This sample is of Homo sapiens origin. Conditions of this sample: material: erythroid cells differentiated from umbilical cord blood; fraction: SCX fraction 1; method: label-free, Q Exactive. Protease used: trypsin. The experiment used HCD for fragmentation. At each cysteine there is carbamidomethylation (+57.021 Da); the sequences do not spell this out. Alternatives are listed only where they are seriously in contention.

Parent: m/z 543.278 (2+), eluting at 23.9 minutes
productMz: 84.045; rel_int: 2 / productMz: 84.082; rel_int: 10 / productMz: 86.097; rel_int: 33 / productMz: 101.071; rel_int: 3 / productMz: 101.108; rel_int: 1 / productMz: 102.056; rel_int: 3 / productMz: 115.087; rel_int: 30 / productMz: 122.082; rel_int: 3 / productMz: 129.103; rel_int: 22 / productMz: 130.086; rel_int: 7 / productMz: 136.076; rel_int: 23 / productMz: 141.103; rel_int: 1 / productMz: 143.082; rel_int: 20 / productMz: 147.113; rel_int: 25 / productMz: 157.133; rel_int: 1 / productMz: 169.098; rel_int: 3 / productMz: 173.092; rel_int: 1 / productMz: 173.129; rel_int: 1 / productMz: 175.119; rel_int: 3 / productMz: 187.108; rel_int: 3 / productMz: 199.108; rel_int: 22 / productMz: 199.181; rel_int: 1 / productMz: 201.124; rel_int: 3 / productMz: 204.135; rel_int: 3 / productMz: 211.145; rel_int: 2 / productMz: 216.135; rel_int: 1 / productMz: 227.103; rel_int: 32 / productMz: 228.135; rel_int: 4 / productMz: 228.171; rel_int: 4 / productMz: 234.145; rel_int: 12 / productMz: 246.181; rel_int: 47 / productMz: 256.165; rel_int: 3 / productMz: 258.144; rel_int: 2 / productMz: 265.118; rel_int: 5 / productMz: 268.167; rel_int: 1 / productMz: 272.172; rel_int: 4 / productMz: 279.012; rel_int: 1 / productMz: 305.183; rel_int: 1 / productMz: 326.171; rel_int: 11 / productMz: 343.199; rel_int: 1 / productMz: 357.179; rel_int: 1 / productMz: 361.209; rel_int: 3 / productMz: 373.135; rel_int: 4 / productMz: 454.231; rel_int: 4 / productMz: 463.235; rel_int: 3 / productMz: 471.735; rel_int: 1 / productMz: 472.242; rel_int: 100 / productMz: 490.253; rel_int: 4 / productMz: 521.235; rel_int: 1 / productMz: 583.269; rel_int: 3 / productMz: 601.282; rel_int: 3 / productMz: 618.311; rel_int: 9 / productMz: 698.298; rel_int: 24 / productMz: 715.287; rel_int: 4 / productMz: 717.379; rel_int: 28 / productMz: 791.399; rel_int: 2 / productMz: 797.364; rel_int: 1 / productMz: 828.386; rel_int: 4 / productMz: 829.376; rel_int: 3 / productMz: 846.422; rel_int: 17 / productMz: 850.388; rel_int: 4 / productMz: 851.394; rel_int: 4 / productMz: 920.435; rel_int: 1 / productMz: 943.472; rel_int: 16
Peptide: AAPEVQEDVK
Assignment confidence: confident, 99%
Runners-up: none
Theoretical neutral mass: 1084.5401 Da
Intensity explained: 77%
Bonds covered: 8 of 9
Taxon: Homo sapiens
Precursor neutral mass: 1084.541 Da
Order taken from the database: none
Interpreted peaks:
84.045	immonium E-18
84.082	immonium K-17
101.071	immonium Q
101.108	immonium K
102.056	immonium E
115.087	a2
129.103	y1-18
130.086	y1-17
141.103	internal AP-28
143.082	b2
147.113	y1
169.098	internal AP
199.108	internal PE-28
227.103	internal PE
228.135	internal VQ
228.171	y2-18
246.181	y2
326.171	internal PEV
343.199	y3-18
357.179	internal EVQ
361.209	y3
373.135	internal QED
454.231	internal PEVQ
463.235	y8-18(2+)
472.242	y8(2+)
490.253	y4
583.269	internal PEVQE
601.282	y5-17
618.311	y5
698.298	internal PEVQED
717.379	y6
846.422	y7
943.472	y8